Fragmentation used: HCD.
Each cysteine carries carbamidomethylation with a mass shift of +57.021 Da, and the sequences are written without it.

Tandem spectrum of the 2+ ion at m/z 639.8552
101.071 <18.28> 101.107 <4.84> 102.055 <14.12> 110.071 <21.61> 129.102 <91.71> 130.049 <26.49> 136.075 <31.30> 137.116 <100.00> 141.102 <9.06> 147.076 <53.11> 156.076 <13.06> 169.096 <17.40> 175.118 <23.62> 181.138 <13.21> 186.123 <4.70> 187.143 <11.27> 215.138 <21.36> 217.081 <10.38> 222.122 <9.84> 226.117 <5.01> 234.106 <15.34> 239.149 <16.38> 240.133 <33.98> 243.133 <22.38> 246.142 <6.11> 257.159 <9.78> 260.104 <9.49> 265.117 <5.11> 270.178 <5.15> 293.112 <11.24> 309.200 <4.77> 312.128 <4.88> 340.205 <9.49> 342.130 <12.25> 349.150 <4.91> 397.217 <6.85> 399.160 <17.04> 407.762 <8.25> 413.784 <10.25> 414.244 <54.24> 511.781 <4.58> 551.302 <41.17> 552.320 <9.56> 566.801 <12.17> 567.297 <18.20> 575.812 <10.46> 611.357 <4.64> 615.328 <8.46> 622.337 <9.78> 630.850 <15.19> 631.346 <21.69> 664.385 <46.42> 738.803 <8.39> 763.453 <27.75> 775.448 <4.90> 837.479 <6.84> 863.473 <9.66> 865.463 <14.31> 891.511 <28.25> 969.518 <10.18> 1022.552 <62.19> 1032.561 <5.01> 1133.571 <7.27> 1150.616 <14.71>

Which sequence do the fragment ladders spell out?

The neutral mass is 1277.696 Da for the 2+ precursor at m/z 639.8552.

The y-ion series, read from the C-terminus, with a start of 19.018 (water plus a proton):
y1 175.118: +156.100 = R
y(n) 414.244: +239.126 = residues not identified by this step
y(n) 551.302: +137.058 = H
y(n) 664.385: +113.083 = L/I
y(n) 763.453: +99.068 = V
y(n) 891.511: +128.058 = Q
y(n) 1022.552: +131.041 = M
y(n) 1150.616: +128.064 = Q
Spacing between the final y ion and MH+: 128.09 = K

Starting from a proton (1.007), the b series reads from the N-terminus:
b2 257.159: +256.152 = tentatively K + Q, order unknown
b(n) 615.328: +358.169 = residues not identified by this step
b(n) 865.463: +250.135 = tentatively H + L/I, order unknown

Combined: KQMQVLH(239.126 Da)R. These steps give only the mass of each gap. L is written for L/I.

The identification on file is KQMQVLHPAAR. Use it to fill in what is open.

239.126: PAA, 239.127 by calculation
Calculated mass 1277.703 Da; observed 1277.696 Da.

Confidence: very high, 99%
Annotated peaks: [(101.07, "Imm-Q"), (101.11, "a(1)"), (110.07, "Imm-H"), (141.10, "int PA-CO"), (169.10, "int PA"), (175.12, "y(1)"), (239.15, "b(2)-H2O"), (240.13, "b(2)-NH3"), (257.16, "b(2)"), (260.10, "int QM"), (397.22, "y(4)-NH3"), (414.24, "y(4)"), (511.78, "y(9)^2"), (551.30, "y(5)"), (567.30, "y(10)-NH3^2"), (575.81, "y(10)^2"), (615.33, "b(5)"), (630.85, "parent-H2O^2"), (631.35, "parent-NH3^2"), (664.39, "y(6)"), (763.45, "y(7)"), (865.46, "b(7)"), (891.51, "y(8)"), (1022.55, "y(9)"), (1150.62, "y(10)")]